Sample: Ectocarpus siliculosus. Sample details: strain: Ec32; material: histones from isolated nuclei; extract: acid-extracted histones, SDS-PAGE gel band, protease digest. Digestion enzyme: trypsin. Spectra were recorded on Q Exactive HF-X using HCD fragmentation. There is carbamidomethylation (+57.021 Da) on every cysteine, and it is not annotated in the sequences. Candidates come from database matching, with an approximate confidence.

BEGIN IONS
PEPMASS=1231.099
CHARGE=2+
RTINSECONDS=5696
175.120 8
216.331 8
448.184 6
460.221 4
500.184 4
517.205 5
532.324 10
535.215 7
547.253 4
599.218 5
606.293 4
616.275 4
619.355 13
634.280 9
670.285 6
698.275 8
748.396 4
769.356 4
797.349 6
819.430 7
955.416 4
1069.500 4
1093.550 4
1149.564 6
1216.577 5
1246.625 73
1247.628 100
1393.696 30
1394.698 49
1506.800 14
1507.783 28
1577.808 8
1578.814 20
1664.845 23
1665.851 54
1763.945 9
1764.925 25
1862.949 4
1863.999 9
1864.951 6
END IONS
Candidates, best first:
- YSSGGM[Oxidation]VVSALFPGCIAESPLFR 99%
Modified residues: oxidation on M6
Chemical formula: C110H169N27O33S2
Calculated mass: 2460.1818 Da
Protein match: protochlorophyllide reductase (POR, D8LBZ8)
Protein's organism: Ectocarpus siliculosus
Assigned peaks:
175.120 y1
532.324 y4
535.215 b6-CH4SO
599.218 b6
619.355 y5
634.280 b7-CH4SO
670.285 a7
698.275 b7
748.396 y6
769.356 a8
797.349 b8
819.430 y7
955.416 b10
1149.564 y10
1246.625 y11
1247.628 y11 isotope
1393.696 y12
1394.698 y12 isotope
1506.800 y13
1577.808 y14
1664.845 y15
1763.945 y16
1862.949 y17